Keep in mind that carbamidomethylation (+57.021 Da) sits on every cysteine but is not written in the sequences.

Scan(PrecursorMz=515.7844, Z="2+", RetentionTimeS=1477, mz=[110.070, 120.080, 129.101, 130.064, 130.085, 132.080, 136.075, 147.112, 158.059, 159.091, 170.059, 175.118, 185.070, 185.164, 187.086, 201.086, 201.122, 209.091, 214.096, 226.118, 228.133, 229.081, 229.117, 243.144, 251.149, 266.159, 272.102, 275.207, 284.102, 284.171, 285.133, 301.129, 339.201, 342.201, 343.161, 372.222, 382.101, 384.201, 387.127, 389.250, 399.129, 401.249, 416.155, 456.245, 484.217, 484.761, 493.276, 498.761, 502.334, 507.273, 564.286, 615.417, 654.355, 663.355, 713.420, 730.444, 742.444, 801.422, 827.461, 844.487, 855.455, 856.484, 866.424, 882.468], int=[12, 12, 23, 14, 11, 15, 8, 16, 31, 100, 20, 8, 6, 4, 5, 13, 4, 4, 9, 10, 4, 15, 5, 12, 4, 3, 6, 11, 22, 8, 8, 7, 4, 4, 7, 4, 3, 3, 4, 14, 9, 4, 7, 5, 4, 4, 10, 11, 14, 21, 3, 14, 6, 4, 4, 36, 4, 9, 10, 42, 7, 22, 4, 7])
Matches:
1. WNDLLNKK: near certain
Modifications: none | Chemical formula: C47H75N13O13 | Theoretical neutral mass: 1029.5607 Da | Share of listed intensity explained: 55% | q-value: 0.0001 | From protein: CD-NTase associated protein 4-like DNA endonuclease domain-containing protein (Fjoh_1154, A5FKT7) | Taxon: Flavobacterium johnsoniae | Precursor neutral mass: 1029.554 Da | Order not fixed by the main ion series: none
Annotation: 129.101 is y1-H2O, 130.085 is y1-NH3, 147.112 is y1, 159.091 is imm(W), 201.122 is int. DL-CO, 228.133 is int. LN, 229.117 is int. DL, 243.144 is int. NK, 275.207 is y2, 284.102 is b2-NH3, 301.129 is b2, 342.201 is int. DLL, 343.161 is int. NDL, 372.222 is y3-NH3, 389.250 is y3, 399.129 is b3-NH3, 416.155 is b3, 456.245 is int. NDLL, 502.334 is y4, 507.273 is parent-NH3++, 615.417 is y5, 713.420 is y6-NH3, 730.444 is y6, 827.461 is y7-NH3, 844.487 is y7

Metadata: The origin of the sample is Flavobacterium johnsoniae UW101. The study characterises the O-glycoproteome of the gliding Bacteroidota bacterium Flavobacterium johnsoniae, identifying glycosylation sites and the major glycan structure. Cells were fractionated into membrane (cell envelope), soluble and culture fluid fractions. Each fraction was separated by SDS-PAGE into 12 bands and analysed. Sample details: strain: UW101; material: soluble fraction; extract: SDS-PAGE gel bands, trypsin digest. Protease for the digest: trypsin. Acquisition was done on Orbitrap Fusion Lumos.